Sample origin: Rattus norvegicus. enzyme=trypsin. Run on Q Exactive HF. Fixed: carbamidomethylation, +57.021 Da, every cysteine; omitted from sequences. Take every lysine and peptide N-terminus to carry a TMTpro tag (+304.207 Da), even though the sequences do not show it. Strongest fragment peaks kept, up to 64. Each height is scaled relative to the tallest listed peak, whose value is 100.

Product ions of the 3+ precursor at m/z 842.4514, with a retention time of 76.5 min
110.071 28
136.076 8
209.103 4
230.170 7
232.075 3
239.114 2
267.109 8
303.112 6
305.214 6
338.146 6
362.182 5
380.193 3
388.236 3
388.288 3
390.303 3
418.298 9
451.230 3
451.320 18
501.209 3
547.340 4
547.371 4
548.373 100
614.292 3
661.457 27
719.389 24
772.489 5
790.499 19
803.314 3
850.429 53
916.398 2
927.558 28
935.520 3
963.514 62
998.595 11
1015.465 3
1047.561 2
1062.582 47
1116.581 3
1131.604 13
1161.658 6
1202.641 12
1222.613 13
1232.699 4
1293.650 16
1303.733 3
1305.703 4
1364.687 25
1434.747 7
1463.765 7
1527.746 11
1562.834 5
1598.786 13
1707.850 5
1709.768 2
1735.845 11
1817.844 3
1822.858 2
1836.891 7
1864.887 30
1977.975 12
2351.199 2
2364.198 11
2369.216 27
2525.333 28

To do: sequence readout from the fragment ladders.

In neutral form, the 3+ precursor at m/z 842.4514 has a mass of 2524.332 Da.

From the C-terminus, the y series, with water plus one proton (19.018) as its origin:
y1 451.320: +432.302 = K(+304.21)
y2 548.373: +97.053 = P
y3 661.457: +113.084 = L/I
y4 790.499: +129.042 = E
y5 927.558: +137.059 = H
y6 998.595: +71.037 = A
y7 1161.658: +163.063 = Y
y8 1232.699: +71.041 = A
y9 1303.733: +71.034 = A
y10 1463.765: +160.032 = C(+57.02)
y11 1562.834: +99.069 = V
Remaining mass between the last y ion and MH+: 962.51 = an unread stretch

b ladder (N-terminus first), start = proton (1.007):
b1 418.298: +417.291 = L/I with the terminal +304.21
b2 547.340: +129.042 = E
b4 719.389: +172.049 = a gap that may be D + G (this step gives no order)
b5 850.429: +131.040 = M
b6 963.514: +113.085 = L/I
b7 1062.582: +99.068 = V
b8 1222.613: +160.031 = C(+57.02)
b9 1293.650: +71.037 = A
b10 1364.687: +71.037 = A
b11 1527.746: +163.059 = Y
b12 1598.786: +71.040 = A
b13 1735.845: +137.059 = H
b14 1864.887: +129.042 = E
b15 1977.975: +113.088 = L/I
Last b ion to whole peptide (MH+, less water): 529.35 = a gap that may be K(+304.21) + P (this step gives no order)

These steps get as far as LE[gap 172.049]MLVCAAYAHELPK, leaving the gaps open. L stands for leucine or isoleucine, which have the same mass.

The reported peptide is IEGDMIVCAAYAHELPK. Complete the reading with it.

GD weighs 172.048, for the gap of 172.049.
Calculated mass 2524.331 Da; observed 2524.332 Da.

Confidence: high, 99%
Labelled peaks: 548.37 -> y2 | 963.51 -> b6 | 850.43 -> b5 | 1062.58 -> b7 | 1864.89 -> b14 | 110.07 -> immonium H | 927.56 -> y5 | 2525.33 -> prec | 661.46 -> y3 | 1364.69 -> b10 | 719.39 -> b4 | 790.50 -> y4 | 451.32 -> y1 | 1293.65 -> b9 | 1222.61 -> b8 | 1598.79 -> b12 | 1977.98 -> b15 | 1735.85 -> b13 | 1527.75 -> b11 | 998.60 -> y6 | 418.30 -> b1 | 267.11 -> internal HE | 136.08 -> immonium Y | 1836.89 -> a14 | 1463.77 -> y10 | 1161.66 -> y7 | 305.21 -> intact tag | 338.15 -> internal AHE | 303.11 -> internal CAA | 1707.85 -> a13 | 772.49 -> y4-H2O | 1562.83 -> y11 | 362.18 -> internal HEL-H2O | 547.34 -> b2 | 1232.70 -> y8 | 209.10 -> internal AH | 935.52 -> a6 | 380.19 -> internal HEL | 390.30 -> a1 | 232.08 -> internal CA | 451.23 -> internal AHEL | 501.21 -> internal YAHE | 1303.73 -> y9 | 239.11 -> internal HE-CO